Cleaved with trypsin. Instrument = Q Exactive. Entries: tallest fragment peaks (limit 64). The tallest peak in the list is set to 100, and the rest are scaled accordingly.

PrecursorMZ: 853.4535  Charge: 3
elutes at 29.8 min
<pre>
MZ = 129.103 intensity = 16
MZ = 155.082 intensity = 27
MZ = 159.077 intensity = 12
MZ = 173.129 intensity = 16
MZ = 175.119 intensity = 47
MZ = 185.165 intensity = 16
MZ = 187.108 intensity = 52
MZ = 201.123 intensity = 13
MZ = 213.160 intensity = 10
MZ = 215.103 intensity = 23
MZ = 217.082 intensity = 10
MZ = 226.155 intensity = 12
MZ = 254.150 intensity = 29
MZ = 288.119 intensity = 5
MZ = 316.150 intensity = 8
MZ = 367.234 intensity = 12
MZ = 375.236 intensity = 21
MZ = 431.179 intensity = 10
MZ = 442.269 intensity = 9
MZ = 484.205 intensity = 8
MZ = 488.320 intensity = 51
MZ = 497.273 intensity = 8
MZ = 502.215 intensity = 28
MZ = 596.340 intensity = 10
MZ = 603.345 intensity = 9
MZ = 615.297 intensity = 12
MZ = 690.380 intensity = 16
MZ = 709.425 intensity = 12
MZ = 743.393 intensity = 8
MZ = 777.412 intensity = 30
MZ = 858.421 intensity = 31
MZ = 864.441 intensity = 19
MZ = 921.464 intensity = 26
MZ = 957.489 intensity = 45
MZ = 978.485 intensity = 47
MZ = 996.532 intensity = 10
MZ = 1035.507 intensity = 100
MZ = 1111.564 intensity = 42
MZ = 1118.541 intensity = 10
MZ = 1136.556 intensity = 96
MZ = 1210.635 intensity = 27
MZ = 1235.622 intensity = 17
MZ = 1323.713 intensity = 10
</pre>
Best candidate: DVTDALKDVPGVLVTGGGSSSDISIR
Confidence in the match: almost certain
Elemental formula: C108H184N30O41 | Theoretical neutral mass: 2557.3235 Da | Precursor error: +5.9 ppm | Intensity explained: 93% | Bond coverage: 22 of 25 | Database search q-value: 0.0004 | Measured neutral mass: 2557.339 Da | Stretches of unproven order: D1-V2, P10-G11, S24-I25
Fragment assignments:
- 175.119: y1+
- 375.236: y3+
- 488.320: y4+
- 603.345: y5+
- 690.380: y6+
- 777.412: y7+
- 864.441: y8+
- 921.464: y9+
- 978.485: y10+
- 1035.507: y11+
- 1136.556: y12+
- 1235.622: y13+
- 215.103: b2+
- 316.150: b3+
- 431.179: b4+
- 502.215: b5+
- 615.297: b6+
- 743.393: b7+
- 858.421: b8+
- 957.489: b9+
- 1111.564: b11+
- 1210.635: b12+
- 1323.713: b13+
- 1118.541: y12-H2O+
- 484.205: b5-H2O+
- 187.108: a2+
- 155.082: internal PG
- 159.077: internal TG
- 173.129: internal VT-CO
- 185.165: internal VL-CO
- 201.123: internal VT
- 213.160: internal VL
- 217.082: internal TD
- 254.150: internal VPG
- 288.119: internal TDA
- 367.234: internal PGVL